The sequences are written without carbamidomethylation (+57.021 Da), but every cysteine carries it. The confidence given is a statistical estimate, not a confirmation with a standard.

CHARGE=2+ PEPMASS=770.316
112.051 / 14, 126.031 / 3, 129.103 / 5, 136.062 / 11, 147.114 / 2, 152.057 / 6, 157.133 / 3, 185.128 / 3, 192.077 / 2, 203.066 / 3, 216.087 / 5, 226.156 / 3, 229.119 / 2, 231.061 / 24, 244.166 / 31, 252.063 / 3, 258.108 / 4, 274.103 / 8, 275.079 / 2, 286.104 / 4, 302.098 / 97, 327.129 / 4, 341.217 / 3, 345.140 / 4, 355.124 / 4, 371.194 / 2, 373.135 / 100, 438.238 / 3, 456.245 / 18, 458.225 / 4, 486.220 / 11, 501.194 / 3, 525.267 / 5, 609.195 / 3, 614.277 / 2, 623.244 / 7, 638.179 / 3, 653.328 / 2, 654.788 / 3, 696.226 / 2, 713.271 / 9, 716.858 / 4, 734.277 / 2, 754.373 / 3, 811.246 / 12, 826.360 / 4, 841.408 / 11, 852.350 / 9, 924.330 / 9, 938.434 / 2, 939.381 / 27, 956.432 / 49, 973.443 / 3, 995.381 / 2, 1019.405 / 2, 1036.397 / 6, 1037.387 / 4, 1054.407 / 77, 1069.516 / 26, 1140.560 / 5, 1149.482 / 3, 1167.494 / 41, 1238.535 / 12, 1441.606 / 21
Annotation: y1 147.11, y2 244.17, y4 456.25, y5 623.24, y7 852.35, y8 939.38, y9 1054.41, y10 1167.49, y11 1238.54, b2 231.06, b3 302.10, b4 373.14, b5 486.22, y1-H2O 129.10, y2-H2O 226.16, y4-H2O 438.24, y5-H3PO4 525.27, y6-H3PO4 653.33, y6-NH3 734.28, y7-H3PO4 754.37, y8-H3PO4 841.41, y9-H3PO4 956.43, y9-H2O 1036.40, y9-NH3 1037.39, y10-H3PO4 1069.52, y10-H2O 1149.48, y11-H3PO4 1140.56, b4-H2O 355.12, a2 203.07, a3 274.10, a4 345.14, a5 458.23, internal-AI-CO 157.13, internal-AI 185.13, internal-ID 229.12, internal-DAA 258.11, internal-DAAI 371.19
Top hit: DDAAIDSTQS[Phospho]PDPK (prob. 0.99)
Chemical formula: C59H95N16O30P | Calculated mass: 1538.6138 Da | Intensity explained: 81% | Precursor neutral mass: 1538.617 Da

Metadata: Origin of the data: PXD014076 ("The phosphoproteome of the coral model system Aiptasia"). The biological material was derived from Exaiptasia diaphana. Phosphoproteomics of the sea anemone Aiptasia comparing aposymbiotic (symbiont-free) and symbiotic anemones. Conditions of this sample: material: whole anemones; extract: TiO2 phosphopeptide enrichment after high pH fractionation. Cleaved with trypsin. Processing: isotope clusters collapsed and converted to charge 1; other peaks left as measured.